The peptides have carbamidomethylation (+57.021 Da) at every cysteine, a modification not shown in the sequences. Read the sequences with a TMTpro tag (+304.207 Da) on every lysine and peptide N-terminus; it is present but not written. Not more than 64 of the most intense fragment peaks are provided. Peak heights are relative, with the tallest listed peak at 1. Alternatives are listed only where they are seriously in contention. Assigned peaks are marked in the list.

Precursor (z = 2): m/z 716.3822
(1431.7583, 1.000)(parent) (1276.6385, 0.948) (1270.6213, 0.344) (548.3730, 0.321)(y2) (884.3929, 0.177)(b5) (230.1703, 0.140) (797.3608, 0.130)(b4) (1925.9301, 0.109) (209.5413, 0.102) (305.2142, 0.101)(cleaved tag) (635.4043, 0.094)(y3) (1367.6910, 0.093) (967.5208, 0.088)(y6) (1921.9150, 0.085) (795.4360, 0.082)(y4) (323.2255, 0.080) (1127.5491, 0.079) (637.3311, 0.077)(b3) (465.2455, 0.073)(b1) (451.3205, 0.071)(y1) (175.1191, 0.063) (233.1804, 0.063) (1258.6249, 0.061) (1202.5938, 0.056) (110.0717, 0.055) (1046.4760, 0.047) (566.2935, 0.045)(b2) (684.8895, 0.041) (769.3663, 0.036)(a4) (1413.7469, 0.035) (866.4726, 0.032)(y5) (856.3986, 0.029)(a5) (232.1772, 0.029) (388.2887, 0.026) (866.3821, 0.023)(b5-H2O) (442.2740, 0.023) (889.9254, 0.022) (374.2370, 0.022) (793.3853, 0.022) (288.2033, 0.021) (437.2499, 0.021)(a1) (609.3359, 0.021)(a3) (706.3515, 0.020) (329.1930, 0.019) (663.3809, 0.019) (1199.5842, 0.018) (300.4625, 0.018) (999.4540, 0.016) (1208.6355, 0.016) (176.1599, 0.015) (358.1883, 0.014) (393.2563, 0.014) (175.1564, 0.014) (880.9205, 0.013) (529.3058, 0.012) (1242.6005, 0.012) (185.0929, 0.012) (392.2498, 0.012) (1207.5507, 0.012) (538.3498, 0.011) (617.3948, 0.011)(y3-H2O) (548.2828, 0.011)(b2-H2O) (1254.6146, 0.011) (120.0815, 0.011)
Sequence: CTACSPK
P(correct): 0.99
Modifications: only the fixed ones; Molecular formula: C47[13C]14H104N12[15N]4O18S2; Precursor error: -0.6 ppm; Intensity explained: 46%; Stretches of unproven order: none

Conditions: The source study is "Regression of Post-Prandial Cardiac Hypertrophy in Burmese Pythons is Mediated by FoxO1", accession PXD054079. The analysed material came from Python bivittatus. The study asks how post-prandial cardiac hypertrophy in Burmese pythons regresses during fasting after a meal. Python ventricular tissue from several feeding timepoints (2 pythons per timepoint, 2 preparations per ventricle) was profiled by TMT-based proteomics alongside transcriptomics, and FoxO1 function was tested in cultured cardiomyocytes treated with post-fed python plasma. The sample: material: heart ventricle tissue; mixed: pooled feeding timepoints (TMT multiplex). The digesting enzyme was trypsin. Source instrument: Q Exactive HF-X. Fragment m/z values are singly charged equivalents where a charge could be assigned, and as recorded otherwise.